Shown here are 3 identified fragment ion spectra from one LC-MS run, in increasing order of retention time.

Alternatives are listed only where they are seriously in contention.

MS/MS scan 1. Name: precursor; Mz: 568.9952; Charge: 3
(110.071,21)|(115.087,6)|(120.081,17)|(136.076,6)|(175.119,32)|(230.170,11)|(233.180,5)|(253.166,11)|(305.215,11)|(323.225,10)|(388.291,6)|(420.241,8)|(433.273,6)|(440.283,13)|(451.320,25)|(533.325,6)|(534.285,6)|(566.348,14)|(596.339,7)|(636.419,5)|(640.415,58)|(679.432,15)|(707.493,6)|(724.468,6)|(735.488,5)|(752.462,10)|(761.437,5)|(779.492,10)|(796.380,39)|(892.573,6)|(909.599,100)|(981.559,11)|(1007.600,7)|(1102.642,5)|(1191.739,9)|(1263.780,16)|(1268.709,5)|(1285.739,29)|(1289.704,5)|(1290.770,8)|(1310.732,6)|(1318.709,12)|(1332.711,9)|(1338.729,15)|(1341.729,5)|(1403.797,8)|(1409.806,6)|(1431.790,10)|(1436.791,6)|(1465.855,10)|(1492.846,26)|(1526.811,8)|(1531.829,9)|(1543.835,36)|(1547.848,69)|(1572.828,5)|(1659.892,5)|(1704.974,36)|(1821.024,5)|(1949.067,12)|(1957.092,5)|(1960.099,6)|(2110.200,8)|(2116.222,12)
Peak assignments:
* 909.599 = y8
* 640.415 = y6
* 796.380 = b4
* 1704.974 = prec
* 175.119 = y1
* 1285.739 = y11
* 120.081 = immonium F
* 1318.709 = b9
* 305.215 = whole tag
* 1431.790 = b10
* 779.492 = y7-NH3
* 1403.797 = a10
* 420.241 = b1
* 1007.600 = y9-NH3
* 892.573 = y8-NH3
* 534.285 = b2
* 1268.709 = y11-NH3
Match: [TMTpro]-N[Deamidated]NFDLRPGVIVR
Estimated probability: 99%

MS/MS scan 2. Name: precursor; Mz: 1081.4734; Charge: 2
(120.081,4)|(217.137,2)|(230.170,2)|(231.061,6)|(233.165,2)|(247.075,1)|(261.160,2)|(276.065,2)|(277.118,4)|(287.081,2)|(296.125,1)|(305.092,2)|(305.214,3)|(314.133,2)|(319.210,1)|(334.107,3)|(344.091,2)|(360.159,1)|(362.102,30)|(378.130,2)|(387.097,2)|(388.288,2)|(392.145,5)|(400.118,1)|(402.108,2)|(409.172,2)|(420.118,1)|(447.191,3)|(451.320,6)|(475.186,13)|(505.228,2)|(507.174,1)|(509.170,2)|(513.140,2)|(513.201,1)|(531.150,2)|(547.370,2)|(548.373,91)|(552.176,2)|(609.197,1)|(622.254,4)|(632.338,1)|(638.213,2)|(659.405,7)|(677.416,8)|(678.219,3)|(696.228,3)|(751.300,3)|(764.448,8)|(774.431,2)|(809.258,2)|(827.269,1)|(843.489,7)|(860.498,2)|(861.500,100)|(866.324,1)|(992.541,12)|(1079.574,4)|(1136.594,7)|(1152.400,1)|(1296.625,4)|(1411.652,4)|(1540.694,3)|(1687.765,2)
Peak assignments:
* 861.500 = y5
* 548.373 = y2
* 362.102 = b3
* 475.186 = b4
* 992.541 = y6
* 764.448 = y4
* 677.416 = y3
* 1136.594 = y8
* 659.405 = y3-H2O
* 843.489 = y5-H2O
* 451.320 = y1
* 231.061 = b2
* 392.145 = int(FED)
* 1296.625 = y9
* 1411.652 = y10
* 622.254 = b5
* 277.118 = int(FE)
* 1079.574 = y7
* 120.081 = immonium F
* 447.191 = a4
* 334.107 = a3
* 305.214 = whole tag
* 751.300 = b6
* 1540.694 = y11
* 505.228 = int(IFED)
* 276.065 = int(DC[Carbamidomethyl])
* 287.081 = int(C[Carbamidomethyl]GS-H2O)
* 552.176 = int(FEDC[Carbamidomethyl])
* 1687.765 = y12
* 305.092 = int(C[Carbamidomethyl]GS)
* 261.160 = int(IF)
* 314.133 = int(PSE)
* 233.165 = int(IF-CO)
* 344.091 = b3-H2O
* 420.118 = int(DC[Carbamidomethyl]GS)
* 1152.400 = b10-H2O
* 360.159 = int(DMI)
* 866.324 = b7
* 247.075 = int(DM)
* 296.125 = int(PSE-H2O)
Match: DDMIFEDC[Carbamidomethyl]GSMPSEPK[TMTpro]
Estimated probability: 99%

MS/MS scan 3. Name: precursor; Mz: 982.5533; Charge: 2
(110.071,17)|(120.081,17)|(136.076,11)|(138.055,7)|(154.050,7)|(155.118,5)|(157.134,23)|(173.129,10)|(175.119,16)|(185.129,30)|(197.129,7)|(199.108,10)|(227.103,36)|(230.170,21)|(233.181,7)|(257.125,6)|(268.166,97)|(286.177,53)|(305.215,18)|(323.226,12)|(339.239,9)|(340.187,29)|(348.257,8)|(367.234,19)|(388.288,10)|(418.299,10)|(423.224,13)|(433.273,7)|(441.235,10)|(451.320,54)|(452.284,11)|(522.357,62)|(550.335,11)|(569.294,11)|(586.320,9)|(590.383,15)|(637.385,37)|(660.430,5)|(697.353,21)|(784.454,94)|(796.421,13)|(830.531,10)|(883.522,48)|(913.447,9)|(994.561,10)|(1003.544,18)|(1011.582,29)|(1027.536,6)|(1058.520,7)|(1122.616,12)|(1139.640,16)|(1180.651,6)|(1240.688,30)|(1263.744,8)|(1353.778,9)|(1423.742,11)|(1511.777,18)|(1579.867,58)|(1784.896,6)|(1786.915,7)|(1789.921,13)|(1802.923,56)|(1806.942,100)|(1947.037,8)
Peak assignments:
* 268.166 = b3-H2O
* 784.454 = y4
* 522.357 = y2
* 1579.867 = y11
* 451.320 = y1
* 286.177 = b3
* 883.522 = y5
* 637.385 = y3
* 227.103 = int(PE)
* 185.129 = b2
* 1240.688 = y8
* 340.187 = int(PEL)
* 1011.582 = y6
* 157.134 = a2
* 697.353 = int(PELTQQ)
* 367.234 = b4-H2O
* 305.215 = whole tag
* 120.081 = immonium F
* 1139.640 = y7
* 1122.616 = y7-NH3
* 569.294 = int(PELTQ)
* 441.235 = int(PELT)
* 199.108 = int(PE-CO)
* 994.561 = y6-NH3
* 1353.778 = y9
* 197.129 = int(VP)
* 257.125 = int(QQ)
* 1180.651 = b11
Match: ALTVPELTQQVFDAK[TMTpro]
Estimated probability: 99%

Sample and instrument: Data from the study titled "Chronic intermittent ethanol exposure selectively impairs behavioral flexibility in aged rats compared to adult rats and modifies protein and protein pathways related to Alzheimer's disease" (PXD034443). Species: Rattus norvegicus. Sample conditions: material: hippocampus; time: young adult (8 weeks old at start); tmt mix: ethanol gavage and water gavage rats; fraction: 3. The digestion used trypsin. What were the spectra measured on? Q Exactive HF.